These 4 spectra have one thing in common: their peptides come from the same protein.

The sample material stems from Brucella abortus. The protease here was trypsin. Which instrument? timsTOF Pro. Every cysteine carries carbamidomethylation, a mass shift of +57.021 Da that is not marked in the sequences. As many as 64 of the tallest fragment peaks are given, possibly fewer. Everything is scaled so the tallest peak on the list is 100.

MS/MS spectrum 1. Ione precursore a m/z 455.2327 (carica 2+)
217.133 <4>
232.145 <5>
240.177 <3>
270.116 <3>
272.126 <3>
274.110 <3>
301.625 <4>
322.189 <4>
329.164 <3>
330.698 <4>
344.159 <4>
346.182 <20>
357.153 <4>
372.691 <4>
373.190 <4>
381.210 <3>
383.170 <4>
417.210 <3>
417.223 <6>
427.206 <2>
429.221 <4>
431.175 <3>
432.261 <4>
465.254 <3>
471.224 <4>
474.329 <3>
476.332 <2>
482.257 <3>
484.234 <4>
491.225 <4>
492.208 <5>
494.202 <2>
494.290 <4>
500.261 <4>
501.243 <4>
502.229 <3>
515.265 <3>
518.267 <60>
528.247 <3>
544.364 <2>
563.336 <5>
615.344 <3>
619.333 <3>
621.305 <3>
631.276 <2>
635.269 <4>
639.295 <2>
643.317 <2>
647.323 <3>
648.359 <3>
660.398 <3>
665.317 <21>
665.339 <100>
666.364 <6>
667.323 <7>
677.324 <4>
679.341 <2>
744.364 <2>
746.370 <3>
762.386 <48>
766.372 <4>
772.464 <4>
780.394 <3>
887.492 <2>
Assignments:
- a2, 217.133
- y2, 232.145
- TANG internal, 344.159
- y3, 346.182
- y7-H2O++, 372.691
- y7-NH3++, 373.190
- PFTA internal, 417.210
- y4, 417.223
- y5-H2O, 500.261
- y5-NH3, 501.243
- y5, 518.267
- y6-H2O, 647.323
- y6, 665.339
- y7, 762.386
Putative peptide: FPFTANGR (prob. 99%)

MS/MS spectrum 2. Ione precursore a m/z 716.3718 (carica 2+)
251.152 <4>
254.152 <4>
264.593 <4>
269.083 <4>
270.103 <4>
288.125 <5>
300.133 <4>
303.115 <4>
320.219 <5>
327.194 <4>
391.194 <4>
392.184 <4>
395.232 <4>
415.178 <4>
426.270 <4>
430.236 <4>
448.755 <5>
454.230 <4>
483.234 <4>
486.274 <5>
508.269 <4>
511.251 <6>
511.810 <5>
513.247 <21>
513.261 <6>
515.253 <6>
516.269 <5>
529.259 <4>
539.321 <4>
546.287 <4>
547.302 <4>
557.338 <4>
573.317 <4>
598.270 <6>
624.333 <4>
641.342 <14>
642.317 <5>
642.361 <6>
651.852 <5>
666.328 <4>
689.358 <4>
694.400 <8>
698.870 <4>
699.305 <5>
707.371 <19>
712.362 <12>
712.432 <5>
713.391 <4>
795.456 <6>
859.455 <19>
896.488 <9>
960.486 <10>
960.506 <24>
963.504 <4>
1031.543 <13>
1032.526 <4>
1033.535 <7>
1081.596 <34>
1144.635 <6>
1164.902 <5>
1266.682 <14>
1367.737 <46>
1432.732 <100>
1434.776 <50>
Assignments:
- b3, 288.125
- y2, 303.115
- y7++, 430.236
- b5-H2O, 454.230
- y4, 513.247
- y9++, 516.269
- y5-NH3, 624.333
- y5, 641.342
- y12++, 651.852
- prec-H2O++, 707.371
- y7-CH4SO, 795.456
- y7, 859.455
- y8, 960.506
- y9, 1031.543
- y10, 1144.635
- b12, 1266.682
Putative peptide: ESALATFAKPIHM(+15.99) (prob. 99%)

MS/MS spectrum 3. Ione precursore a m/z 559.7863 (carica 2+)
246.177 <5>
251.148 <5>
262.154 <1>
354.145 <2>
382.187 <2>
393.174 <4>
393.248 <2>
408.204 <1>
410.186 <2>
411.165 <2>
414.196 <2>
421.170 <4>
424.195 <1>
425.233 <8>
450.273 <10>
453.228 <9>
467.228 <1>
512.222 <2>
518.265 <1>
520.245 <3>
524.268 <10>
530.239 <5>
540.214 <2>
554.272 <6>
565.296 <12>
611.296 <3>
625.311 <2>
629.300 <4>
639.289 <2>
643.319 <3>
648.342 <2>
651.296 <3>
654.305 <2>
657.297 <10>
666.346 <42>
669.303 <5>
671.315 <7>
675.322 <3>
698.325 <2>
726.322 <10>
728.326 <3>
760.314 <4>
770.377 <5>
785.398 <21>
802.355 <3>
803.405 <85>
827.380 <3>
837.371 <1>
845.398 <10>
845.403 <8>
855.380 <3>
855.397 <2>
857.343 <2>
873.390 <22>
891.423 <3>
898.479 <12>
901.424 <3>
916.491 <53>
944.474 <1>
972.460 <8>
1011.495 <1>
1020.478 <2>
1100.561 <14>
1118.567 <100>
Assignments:
- y2, 246.177
- LH internal, 251.148
- y3, 393.248
- HTDG internal, 411.165
- TDGF internal, 421.170
- a4, 425.233
- y4, 450.273
- b4, 453.228
- LHTD internal, 467.228
- y9++, 524.268
- b5, 554.272
- y5, 565.296
- y6-H2O, 648.342
- b6-H2O, 651.296
- y6, 666.346
- b6, 669.303
- a7, 698.325
- b7, 726.322
- y7-H2O, 785.398
- y7, 803.405
- a8, 845.398
- b8-H2O, 855.380
- b8, 873.390
- y8-H2O, 898.479
- y8, 916.491
- b9, 972.460
- prec, 1118.567
Putative peptide: AMLHTDGFVK (prob. 99%)

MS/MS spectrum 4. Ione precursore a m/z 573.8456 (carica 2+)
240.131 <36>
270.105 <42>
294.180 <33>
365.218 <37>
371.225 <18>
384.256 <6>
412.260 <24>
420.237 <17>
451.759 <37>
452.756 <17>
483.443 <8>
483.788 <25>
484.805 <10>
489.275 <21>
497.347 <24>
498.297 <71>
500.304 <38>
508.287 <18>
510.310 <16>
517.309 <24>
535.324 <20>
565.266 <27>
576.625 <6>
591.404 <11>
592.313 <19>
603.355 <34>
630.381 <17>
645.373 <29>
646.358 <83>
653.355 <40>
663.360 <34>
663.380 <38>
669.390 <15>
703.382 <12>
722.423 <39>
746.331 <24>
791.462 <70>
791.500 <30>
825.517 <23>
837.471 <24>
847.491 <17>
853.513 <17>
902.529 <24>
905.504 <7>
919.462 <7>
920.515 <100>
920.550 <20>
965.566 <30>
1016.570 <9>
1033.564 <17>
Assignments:
- y2, 294.180
- y3, 365.218
- LEK internal, 371.225
- y8-H2O++, 451.759
- y9++, 517.309
- y5, 535.324
- y6-NH3, 646.358
- y6, 663.380
- b6, 669.390
- a8, 825.517
- b8, 853.513
- y8, 920.515
- y9-NH3, 1016.570
Putative peptide: LLEKQGIAFK (prob. 99%)

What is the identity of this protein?
Dihydrolipoyl dehydrogenase (lpdA-2, Q57AY0).

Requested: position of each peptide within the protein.
LLEKQGIAFK (224-233), FPFTANGR (380-387), AMLHTDGFVK (390-399), ESALATFAKPIHM (455-467).

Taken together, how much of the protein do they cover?
Together they cover 41 out of 467 residues (9%).